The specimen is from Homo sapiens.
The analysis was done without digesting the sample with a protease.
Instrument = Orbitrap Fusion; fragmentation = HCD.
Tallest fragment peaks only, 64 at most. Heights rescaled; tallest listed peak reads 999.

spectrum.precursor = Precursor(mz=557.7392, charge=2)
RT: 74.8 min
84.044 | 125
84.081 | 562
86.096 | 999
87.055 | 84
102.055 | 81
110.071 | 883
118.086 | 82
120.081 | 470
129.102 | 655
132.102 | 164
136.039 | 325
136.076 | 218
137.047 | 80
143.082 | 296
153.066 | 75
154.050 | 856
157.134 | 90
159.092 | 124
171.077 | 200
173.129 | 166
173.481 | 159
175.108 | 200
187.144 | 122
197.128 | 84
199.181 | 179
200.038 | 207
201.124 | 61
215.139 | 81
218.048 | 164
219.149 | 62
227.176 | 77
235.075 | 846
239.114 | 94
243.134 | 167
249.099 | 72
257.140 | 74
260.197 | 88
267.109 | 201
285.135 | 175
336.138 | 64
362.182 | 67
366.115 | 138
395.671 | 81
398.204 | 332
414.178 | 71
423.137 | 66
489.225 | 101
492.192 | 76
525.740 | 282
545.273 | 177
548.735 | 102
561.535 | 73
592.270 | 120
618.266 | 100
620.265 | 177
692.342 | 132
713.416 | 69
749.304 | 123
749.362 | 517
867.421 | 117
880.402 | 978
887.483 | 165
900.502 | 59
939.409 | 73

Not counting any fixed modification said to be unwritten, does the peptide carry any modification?
Affirmative: oxidation on M2.

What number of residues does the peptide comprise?
The peptide is 9 residues long.

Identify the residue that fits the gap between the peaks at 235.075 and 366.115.
Gap 131.040: methionine (M), residue mass 131.040.

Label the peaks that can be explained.
132.102 (y1 +L), 398.204 (y3 +HE), 545.273 (y4 +F), 692.342 (y5 +F), 749.362 (y6 +G), 880.402 (y7 +M), 235.075 (b2 +SM(+15.99)), 366.115 (b3 +M), 423.137 (b4 +G), 492.192 (b8^2), 243.134 (y2-H2O), 171.077 (b2-CH4SO), 525.740 (prec-CH4SO^2), 548.735 (prec-H2O^2), 239.114 (internal HE-CO), 249.099 (internal HE-H2O), 257.140 (internal FH-CO), 267.109 (internal HE), 285.135 (internal FH), 336.138 (internal MGF), 414.178 (internal FHE), 489.225 (internal GFFH), 84.044 (imm E-H2O), 86.096 (imm L/I), 102.055 (imm E), 110.071 (imm H), 120.081 (imm F)

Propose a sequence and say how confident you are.
SM(+15.99)MGFFHEL [99%]

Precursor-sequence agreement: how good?
theoretical_mz=557.7384; error=+1.4 ppm.

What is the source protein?
2-oxoadipate dehydrogenase complex component E1 (DHTKD1, Q96HY7), residues 197 to 205.